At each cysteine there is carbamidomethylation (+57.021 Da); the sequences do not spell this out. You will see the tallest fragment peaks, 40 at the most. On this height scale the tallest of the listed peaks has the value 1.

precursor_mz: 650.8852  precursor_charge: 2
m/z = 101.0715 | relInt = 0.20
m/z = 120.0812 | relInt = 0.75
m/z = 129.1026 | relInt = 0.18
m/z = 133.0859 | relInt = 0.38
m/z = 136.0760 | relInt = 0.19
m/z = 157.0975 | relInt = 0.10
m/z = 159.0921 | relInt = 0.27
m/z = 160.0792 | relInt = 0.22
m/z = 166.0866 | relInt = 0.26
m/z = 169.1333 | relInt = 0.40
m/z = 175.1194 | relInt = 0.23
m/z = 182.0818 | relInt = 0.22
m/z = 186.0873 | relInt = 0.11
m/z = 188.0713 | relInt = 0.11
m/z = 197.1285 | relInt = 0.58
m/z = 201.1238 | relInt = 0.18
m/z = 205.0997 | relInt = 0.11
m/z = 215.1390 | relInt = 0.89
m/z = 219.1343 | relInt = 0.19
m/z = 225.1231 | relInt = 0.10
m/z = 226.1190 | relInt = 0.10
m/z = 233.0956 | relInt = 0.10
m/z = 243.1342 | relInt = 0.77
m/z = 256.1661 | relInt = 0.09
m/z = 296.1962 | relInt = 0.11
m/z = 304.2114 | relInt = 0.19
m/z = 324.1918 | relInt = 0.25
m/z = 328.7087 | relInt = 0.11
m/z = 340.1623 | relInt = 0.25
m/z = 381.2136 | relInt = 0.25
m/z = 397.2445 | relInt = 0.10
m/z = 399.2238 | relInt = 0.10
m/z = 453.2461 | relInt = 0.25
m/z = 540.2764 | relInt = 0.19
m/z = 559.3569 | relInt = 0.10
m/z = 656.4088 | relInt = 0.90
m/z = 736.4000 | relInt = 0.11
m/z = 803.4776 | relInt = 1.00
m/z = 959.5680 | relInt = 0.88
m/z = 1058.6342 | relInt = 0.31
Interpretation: ELVGVFPTLIGR
Estimated probability: 99%
Lower-ranked matches: none close
Chemical formula: C61H101N15O16; Calculated monoisotopic mass: 1299.7551 Da; Share of listed intensity explained: 59%; Cleavages seen: 7 of 11; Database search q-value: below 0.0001; Source protein: Sushi repeat-containing protein SRPX (SRPX, P78539); Residues: 378-389; Organism: Homo sapiens; Order taken from the database: E1-L2, T8-G11
Peak assignments: immonium F 120.0812, int VG-CO 129.1026, int VG 157.0975, y1+ 175.1194, a2+ 215.1390, b2-H2O+ 225.1231, b2+ 243.1342, int VGV 256.1661, b3-H2O+ 324.1918, y6++ 328.7087, b4-H2O+ 381.2136, b4+ 399.2238, y5+ 559.3569, y6+ 656.4088, y7+ 803.4776, y9+ 959.5680, y10+ 1058.6342

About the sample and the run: The biological source of the sample is Homo sapiens. enzyme=trypsin. Recorded with HCD fragmentation (instrument: Q Exactive HF).